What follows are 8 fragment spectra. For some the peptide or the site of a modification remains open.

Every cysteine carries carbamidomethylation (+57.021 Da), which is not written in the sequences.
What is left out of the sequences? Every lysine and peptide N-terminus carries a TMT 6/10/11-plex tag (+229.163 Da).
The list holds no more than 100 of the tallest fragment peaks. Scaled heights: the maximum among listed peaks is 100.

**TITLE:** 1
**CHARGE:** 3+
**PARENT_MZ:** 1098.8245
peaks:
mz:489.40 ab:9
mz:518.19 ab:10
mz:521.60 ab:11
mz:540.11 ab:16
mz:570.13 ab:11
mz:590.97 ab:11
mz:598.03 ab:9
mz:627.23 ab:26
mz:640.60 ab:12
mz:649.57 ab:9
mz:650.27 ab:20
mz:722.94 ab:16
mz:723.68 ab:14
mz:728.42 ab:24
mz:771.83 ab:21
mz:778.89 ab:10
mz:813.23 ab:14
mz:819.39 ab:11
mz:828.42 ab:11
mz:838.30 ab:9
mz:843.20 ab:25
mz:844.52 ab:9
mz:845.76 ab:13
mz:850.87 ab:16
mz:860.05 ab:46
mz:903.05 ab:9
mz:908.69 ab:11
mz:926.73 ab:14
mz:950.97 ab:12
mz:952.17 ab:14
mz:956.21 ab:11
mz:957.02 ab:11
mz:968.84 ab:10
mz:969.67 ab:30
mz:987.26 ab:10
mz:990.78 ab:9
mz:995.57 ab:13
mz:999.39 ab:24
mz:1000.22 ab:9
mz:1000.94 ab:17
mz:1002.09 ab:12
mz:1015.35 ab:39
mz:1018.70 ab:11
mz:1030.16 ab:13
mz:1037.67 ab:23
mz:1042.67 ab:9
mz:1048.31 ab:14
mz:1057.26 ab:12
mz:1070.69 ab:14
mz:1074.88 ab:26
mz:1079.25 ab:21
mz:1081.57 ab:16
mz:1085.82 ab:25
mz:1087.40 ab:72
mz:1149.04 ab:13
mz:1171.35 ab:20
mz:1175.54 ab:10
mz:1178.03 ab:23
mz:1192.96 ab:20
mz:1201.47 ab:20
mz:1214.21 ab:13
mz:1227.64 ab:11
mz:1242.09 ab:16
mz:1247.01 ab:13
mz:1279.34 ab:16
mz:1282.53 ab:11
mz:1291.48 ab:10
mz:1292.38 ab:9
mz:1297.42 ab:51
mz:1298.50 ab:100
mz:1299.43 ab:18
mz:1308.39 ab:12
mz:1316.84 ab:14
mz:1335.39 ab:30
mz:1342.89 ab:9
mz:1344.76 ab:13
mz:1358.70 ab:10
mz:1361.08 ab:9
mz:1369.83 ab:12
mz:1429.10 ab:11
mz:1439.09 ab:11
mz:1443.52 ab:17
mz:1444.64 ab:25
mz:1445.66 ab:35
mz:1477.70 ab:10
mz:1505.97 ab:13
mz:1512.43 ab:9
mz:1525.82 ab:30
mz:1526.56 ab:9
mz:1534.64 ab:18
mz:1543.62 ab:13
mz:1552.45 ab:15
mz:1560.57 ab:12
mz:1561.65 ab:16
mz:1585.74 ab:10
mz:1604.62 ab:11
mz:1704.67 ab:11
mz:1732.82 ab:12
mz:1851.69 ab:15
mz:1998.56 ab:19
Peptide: unidentified
Precursor neutral mass: 3293.452 Da

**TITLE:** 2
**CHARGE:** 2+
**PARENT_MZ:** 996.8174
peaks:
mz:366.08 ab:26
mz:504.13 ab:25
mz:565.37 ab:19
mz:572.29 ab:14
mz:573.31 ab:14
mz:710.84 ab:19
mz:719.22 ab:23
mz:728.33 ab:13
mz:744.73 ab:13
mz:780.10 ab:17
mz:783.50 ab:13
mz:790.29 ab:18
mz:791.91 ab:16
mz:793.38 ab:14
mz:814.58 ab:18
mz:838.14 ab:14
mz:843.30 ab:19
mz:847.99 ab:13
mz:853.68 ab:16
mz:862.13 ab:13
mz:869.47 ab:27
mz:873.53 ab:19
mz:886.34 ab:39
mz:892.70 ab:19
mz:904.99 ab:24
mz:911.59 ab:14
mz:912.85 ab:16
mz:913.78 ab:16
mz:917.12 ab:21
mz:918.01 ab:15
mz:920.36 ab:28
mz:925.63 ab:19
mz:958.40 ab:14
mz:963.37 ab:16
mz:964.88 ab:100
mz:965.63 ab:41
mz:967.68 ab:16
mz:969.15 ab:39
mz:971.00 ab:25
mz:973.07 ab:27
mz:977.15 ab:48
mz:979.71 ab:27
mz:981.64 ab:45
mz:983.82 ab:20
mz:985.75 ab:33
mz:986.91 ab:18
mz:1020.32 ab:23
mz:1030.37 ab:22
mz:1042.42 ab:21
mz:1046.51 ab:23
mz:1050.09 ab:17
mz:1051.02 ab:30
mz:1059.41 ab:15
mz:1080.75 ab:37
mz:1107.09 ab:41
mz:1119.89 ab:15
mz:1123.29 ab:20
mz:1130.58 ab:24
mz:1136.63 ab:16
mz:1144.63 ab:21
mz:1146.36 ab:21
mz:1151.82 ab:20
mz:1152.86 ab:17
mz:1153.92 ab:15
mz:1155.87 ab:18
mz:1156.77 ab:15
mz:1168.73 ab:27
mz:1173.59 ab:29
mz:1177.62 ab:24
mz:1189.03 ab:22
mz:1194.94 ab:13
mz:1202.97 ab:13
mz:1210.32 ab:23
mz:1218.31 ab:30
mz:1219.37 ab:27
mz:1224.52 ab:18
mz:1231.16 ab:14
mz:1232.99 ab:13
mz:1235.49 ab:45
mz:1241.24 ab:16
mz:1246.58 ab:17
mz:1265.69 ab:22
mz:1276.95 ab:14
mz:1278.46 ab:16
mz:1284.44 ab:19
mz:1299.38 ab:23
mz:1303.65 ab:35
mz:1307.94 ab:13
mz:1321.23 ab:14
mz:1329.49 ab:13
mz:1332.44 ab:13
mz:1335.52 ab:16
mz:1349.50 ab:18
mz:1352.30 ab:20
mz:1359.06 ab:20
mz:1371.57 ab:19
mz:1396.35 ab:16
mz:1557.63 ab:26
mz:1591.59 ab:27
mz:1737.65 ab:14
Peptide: unidentified
Precursor neutral mass: 1991.620 Da

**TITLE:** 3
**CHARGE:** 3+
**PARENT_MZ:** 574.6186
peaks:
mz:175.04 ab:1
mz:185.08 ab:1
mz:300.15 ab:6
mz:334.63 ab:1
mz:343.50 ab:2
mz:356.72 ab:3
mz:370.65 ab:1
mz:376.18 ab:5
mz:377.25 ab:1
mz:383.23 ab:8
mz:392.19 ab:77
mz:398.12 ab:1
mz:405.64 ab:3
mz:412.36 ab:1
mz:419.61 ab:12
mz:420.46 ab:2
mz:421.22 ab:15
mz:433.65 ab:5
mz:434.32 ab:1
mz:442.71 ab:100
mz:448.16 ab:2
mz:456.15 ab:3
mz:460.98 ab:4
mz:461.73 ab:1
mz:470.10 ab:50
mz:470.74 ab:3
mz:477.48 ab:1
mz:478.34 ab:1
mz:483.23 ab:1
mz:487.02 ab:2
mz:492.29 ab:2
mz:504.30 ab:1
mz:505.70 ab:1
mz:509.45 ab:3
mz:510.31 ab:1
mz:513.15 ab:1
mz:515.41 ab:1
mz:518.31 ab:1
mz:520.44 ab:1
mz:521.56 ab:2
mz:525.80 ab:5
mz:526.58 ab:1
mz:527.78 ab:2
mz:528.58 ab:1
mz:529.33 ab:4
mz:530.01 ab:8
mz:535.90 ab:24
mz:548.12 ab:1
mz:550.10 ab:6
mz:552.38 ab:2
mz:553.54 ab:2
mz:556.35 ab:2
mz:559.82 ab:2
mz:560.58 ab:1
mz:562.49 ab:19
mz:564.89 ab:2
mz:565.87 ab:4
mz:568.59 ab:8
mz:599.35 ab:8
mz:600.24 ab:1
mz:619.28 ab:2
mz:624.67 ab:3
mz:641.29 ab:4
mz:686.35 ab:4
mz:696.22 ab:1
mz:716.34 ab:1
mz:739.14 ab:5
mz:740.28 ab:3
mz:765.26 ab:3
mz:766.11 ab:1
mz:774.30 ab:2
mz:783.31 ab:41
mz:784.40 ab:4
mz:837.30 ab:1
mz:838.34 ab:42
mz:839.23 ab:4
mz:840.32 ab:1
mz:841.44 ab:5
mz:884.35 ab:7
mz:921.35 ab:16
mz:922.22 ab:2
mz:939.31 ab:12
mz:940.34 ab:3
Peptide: NDS[+79.9663]LVTPSPQQAR
Match confidence: firm
Mass error: -0.5 ppm
Share of listed intensity explained: 74%
Precursor neutral mass: 1720.834 Da
Fragment assignments: 599.35 [y5], 300.15 [y5(2+)], 686.35 [y6], 783.31 [y7], 392.19 [y7(2+)], 884.35 [y8], 442.71 [y8(2+)], 492.29 [y9(2+)], 739.14 [b4], 838.34 [b5], 419.61 [b5(2+)], 939.31 [b6], 470.10 [b6(2+)], 562.49 [b8(2+)], 383.23 [y7-18(2+)], 641.29 [b4-98], 841.44 [b6-98], 921.35 [b6-18], 421.22 [b6-98(2+)], 600.24 [y5+i], 784.40 [y7+i], 839.23 [b5+i], 922.22 [b6-18+i], 940.34 [b6+i]

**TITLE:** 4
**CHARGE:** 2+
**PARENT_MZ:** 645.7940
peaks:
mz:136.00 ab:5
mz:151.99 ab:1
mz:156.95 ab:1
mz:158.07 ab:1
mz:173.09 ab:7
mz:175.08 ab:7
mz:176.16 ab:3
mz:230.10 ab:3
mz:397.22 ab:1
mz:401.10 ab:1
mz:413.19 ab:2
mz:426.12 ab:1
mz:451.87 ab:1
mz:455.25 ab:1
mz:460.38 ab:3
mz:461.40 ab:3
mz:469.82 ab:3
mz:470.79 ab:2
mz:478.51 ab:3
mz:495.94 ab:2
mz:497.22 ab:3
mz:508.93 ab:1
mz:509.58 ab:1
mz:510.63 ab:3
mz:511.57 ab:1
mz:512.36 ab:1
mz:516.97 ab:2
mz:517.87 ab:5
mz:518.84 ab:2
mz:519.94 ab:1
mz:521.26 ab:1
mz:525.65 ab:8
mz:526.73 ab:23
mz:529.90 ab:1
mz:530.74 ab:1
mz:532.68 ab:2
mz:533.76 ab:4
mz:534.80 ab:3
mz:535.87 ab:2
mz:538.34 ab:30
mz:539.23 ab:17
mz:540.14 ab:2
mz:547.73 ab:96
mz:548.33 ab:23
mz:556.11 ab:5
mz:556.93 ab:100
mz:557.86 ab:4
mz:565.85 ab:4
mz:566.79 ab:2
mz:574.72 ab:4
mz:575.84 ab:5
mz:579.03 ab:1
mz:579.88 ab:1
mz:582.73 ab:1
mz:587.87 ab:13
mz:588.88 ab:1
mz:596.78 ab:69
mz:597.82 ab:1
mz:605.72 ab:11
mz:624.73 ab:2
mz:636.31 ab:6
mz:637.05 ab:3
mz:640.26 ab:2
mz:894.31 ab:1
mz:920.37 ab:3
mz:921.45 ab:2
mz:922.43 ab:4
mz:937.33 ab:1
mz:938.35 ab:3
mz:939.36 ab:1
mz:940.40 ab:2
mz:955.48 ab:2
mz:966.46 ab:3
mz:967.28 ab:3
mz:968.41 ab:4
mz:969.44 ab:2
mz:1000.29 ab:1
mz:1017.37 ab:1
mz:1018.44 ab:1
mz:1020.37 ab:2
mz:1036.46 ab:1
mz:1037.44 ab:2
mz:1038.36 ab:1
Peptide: S[+79.9663]RTPPTS[+79.9663]R
Match confidence: fair
Also possible: S[+79.9663]RT[+79.9663]PPTSR (speculative); S[+79.9663]RTPPT[+79.9663]SR (speculative)
Positional isomers that this scan does not fully resolve.
Protein: Serine/arginine repetitive matrix protein 2 (SRRM2, Q9UQ35)
Precursor neutral mass: 1289.573 Da
Fragment assignments for the leading candidate: 175.08 [y1], 640.26 [y6-98], 455.25 [b2-98], 636.31 [b3-18], 596.78 [p-98(2+)]

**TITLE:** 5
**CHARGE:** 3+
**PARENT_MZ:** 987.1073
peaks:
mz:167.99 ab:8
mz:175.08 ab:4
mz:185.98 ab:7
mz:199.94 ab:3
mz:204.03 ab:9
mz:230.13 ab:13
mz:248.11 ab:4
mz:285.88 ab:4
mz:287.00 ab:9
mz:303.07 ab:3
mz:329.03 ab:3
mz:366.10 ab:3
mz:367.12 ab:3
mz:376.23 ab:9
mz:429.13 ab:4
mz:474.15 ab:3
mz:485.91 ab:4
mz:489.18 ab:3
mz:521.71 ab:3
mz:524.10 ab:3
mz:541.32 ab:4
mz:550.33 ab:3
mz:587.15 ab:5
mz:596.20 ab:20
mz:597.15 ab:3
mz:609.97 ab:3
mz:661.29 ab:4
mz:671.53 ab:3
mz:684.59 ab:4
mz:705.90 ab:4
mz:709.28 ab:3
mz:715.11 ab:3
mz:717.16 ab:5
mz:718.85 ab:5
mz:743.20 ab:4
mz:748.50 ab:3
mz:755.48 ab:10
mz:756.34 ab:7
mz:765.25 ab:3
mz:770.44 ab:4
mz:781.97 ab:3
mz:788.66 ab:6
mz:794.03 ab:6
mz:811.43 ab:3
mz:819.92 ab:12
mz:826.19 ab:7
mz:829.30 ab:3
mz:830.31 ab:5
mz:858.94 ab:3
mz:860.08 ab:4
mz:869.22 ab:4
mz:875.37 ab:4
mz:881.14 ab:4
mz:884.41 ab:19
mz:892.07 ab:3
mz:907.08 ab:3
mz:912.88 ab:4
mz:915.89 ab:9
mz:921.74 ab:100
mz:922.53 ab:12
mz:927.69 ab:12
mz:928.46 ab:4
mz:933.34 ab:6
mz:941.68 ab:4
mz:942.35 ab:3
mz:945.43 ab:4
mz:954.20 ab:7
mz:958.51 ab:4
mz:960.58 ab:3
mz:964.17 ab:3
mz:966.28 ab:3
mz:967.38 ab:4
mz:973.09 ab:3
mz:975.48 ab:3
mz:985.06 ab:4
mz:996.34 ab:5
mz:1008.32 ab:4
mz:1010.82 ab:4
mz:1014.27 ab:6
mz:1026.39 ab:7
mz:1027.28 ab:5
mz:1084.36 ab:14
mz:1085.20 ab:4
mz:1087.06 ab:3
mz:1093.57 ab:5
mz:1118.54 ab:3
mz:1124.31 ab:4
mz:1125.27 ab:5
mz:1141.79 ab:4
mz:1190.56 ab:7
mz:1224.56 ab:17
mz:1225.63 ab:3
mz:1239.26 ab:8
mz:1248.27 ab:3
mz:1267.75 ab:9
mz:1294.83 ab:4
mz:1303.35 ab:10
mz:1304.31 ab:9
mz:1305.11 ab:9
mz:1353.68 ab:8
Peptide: GPPDFS[+79.9663]S[+79.9663]DEEREPTPVLGSGAAAAGR
Match confidence: firm
Mass error: +0.0 ppm
Share of listed intensity explained: 24%
Protein: Lamina-associated polypeptide 2, isoform alpha (TMPO, P42166)
Precursor neutral mass: 2958.300 Da
Fragment assignments: 175.08 [y1], 303.07 [y3], 717.16 [y9], 830.31 [y10], 1026.39 [y12], 1224.56 [y14], 1353.68 [y15], 755.48 [y16(2+)], 819.92 [y17(2+)], 884.41 [y18(2+)], 287.00 [b1], 596.20 [b4], 743.20 [b5], 1303.35 [b9-18], 597.15 [b4+i], 1027.28 [y12+i], 1225.63 [y14+i], 1304.31 [b9-18+i]

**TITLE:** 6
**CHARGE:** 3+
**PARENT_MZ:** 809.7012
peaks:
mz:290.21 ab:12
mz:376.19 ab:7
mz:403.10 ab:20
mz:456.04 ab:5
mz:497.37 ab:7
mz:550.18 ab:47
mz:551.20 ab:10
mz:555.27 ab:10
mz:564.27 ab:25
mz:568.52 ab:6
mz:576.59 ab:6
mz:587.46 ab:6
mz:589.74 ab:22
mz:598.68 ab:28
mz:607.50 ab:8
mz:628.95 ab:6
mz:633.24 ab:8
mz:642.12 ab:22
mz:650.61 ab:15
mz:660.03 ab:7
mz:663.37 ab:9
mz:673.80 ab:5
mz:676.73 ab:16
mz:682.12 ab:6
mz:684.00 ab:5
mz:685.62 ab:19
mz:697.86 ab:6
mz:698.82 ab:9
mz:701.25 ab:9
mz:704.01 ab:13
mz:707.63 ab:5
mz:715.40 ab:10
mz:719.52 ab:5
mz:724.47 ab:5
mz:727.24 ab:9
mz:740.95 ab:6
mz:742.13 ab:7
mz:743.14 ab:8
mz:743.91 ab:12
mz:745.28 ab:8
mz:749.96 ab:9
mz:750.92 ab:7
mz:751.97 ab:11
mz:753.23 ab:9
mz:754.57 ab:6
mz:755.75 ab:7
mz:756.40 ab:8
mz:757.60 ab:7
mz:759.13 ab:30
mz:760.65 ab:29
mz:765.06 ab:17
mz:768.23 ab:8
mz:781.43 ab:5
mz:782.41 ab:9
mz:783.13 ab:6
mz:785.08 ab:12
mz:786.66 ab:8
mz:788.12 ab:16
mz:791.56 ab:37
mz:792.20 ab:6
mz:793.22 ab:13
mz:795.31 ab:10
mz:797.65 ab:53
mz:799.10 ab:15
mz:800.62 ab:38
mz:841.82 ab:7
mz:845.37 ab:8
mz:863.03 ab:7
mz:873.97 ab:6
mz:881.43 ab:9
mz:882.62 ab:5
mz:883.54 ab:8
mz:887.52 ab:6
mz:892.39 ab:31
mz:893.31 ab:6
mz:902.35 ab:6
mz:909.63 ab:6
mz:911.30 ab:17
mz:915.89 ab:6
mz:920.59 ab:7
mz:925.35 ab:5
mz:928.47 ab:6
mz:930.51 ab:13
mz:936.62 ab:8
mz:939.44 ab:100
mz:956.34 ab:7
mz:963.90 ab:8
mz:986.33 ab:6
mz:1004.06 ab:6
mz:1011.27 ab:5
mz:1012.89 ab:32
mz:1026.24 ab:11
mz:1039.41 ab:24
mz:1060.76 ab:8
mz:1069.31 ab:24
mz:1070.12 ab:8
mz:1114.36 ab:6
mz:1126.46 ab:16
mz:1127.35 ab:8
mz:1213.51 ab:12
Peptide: VSS[+79.9663]QAEDTSSSFDNLFIDR
Match confidence: tentative
Also possible: VS[+79.9663]SQAEDTSSSFDNLFIDR (tentative)
Positional isomers that this scan does not fully resolve.
Protein: DNA-directed RNA polymerase II subunit GRINL1A (POLR2M, P0CAP2)
Precursor neutral mass: 2426.082 Da
Fragment assignments for the leading candidate: 403.10 [y3], 550.18 [y4], 663.37 [y5], 892.39 [y7], 1039.41 [y8], 1126.46 [y9], 1213.51 [y10], 701.25 [y12(2+)], 782.41 [b5], 911.30 [b6], 1026.24 [b7], 768.23 [b12(2+)], 939.44 [b15(2+)], 1012.89 [b16(2+)], 1069.31 [b17(2+)], 928.47 [b7-98], 930.51 [b15-18(2+)], 963.90 [b16-98(2+)], 564.27 [y9(2+) or b8(2+)], 607.50 [y10(2+) or b9(2+)], 551.20 [y4+i]

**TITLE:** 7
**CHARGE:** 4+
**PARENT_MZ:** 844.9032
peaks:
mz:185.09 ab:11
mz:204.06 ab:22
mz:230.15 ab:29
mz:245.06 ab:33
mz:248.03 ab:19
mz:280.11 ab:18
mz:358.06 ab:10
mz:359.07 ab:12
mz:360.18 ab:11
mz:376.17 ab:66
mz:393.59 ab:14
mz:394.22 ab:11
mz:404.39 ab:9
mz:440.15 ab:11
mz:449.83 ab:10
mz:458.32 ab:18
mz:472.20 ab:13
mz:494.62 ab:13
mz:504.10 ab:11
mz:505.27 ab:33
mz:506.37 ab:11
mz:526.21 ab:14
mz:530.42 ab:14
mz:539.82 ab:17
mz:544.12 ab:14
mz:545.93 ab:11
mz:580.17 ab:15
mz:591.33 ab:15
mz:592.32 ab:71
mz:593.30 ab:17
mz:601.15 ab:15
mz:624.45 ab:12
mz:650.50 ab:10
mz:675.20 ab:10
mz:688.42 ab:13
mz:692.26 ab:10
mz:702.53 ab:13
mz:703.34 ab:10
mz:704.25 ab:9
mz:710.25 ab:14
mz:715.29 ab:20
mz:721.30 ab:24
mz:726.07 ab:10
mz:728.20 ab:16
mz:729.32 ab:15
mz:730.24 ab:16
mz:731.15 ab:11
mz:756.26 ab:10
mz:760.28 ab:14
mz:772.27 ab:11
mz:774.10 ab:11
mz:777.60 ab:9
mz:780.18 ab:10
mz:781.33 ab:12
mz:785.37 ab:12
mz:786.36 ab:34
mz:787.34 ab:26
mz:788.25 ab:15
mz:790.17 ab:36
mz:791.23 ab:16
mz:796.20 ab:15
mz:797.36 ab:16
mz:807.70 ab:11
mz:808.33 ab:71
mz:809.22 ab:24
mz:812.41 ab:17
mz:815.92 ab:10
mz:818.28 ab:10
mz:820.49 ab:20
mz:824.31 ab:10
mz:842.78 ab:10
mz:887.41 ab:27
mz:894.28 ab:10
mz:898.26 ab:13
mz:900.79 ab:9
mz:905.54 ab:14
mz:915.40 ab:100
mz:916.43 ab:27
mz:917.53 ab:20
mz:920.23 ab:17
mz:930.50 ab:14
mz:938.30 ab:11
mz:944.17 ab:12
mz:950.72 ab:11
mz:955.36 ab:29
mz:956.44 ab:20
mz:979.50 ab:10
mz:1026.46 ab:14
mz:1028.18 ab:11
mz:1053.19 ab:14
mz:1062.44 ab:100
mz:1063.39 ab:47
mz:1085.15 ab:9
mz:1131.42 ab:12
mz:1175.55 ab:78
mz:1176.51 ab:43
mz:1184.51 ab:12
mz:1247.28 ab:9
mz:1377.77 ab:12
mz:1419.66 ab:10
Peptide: ELENAEFIPM[+15.9949]PDSPS[+79.9663]PLSAAFSESEK
Match confidence: tentative
Also possible: ELENAEFIPM[+15.9949]PDS[+79.9663]PSPLSAAFSESEK (tentative); ELENAEFIPM[+15.9949]PDSPSPLS[+79.9663]AAFSESEK (speculative)
Positional isomers that this scan does not fully resolve.
Protein: Serine/threonine-protein kinase Nek9 (NEK9, Q8TD19)
Precursor neutral mass: 3375.584 Da
Fragment assignments for the leading candidate: 376.17 [y1], 505.27 [y2], 592.32 [y3], 721.30 [y4], 808.33 [y5], 955.36 [y6], 1026.46 [y7], 1184.51 [y9], 979.50 [y16(2+)], 1053.19 [y17(2+)], 359.07 [b1], 472.20 [b2], 715.29 [b4], 786.36 [b5], 915.40 [b6], 1062.44 [b7], 1175.55 [b8], 1419.66 [b10], 887.41 [a6], 781.33 [y12(2+) or y13-98(2+)], 820.49 [p-98(4+)], 506.37 [y2+i], 593.30 [y3+i], 809.22 [y5+i], 916.43 [b6+i], 956.44 [y6+i], 1063.39 [b7+i], 1176.51 [b8+i]

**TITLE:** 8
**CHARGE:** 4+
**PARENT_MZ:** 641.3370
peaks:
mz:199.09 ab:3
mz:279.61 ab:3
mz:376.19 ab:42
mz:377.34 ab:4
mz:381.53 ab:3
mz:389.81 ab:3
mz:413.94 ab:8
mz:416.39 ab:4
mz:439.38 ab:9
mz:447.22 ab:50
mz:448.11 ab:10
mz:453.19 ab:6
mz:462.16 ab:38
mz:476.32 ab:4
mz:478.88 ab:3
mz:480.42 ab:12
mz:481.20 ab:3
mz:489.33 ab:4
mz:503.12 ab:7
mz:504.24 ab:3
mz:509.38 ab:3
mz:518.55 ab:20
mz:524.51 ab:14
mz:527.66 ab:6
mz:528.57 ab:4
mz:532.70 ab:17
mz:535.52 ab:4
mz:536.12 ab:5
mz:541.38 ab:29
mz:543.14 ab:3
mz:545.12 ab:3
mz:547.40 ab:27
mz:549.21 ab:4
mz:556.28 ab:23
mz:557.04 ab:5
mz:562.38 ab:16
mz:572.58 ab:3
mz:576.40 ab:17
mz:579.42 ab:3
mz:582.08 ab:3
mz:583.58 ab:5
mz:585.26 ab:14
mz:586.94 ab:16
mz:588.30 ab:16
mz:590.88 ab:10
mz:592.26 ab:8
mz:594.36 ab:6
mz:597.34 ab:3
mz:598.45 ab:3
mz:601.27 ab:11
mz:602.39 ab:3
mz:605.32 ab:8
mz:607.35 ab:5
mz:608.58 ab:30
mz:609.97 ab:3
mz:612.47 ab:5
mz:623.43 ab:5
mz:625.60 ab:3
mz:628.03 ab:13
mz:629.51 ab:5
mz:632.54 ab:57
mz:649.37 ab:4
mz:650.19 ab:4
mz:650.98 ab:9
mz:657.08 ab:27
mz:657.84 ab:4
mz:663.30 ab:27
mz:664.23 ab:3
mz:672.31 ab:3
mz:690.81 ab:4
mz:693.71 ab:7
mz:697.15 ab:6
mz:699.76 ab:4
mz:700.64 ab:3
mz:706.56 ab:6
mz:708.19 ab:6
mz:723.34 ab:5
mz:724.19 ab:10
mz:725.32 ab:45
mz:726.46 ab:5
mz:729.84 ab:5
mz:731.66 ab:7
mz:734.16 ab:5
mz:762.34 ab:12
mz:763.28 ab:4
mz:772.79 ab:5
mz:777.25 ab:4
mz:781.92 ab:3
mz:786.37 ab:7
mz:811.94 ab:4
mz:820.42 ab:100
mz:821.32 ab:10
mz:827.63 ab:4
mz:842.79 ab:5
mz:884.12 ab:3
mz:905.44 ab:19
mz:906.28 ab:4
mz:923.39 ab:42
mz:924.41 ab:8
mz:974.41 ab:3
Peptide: S[+79.9663]LSQPTPPPM[+15.9949]PILSQSEAK
Match confidence: fair
Also possible: SLS[+79.9663]QPTPPPM[+15.9949]PILSQSEAK (speculative)
Positional isomers that this scan does not fully resolve.
Protein: Microtubule-actin cross-linking factor 1, isoforms 6/7 (MACF1, O94854)
Precursor neutral mass: 2561.319 Da
Fragment assignments for the leading candidate: 376.19 [y1], 447.22 [y2], 576.40 [y3], 663.30 [y4], 601.27 [y9(2+)], 723.34 [y11(2+)], 820.42 [y13(2+)], 725.32 [b4], 923.39 [b6], 905.44 [b6-18], 632.54 [b10-98(2+)], 377.34 [y1+i], 448.11 [y2+i], 664.23 [y4+i], 726.46 [b4+i], 906.28 [b6-18+i], 924.41 [b6+i]

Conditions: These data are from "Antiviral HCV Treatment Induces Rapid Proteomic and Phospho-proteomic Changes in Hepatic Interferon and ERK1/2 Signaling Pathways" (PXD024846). Derived from Homo sapiens. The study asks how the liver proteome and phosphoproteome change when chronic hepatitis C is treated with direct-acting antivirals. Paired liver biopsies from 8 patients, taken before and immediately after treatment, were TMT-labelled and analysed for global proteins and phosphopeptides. MS instrument: Orbitrap Fusion. Fragments were measured at unit resolution, so match them within 0.5 m/z.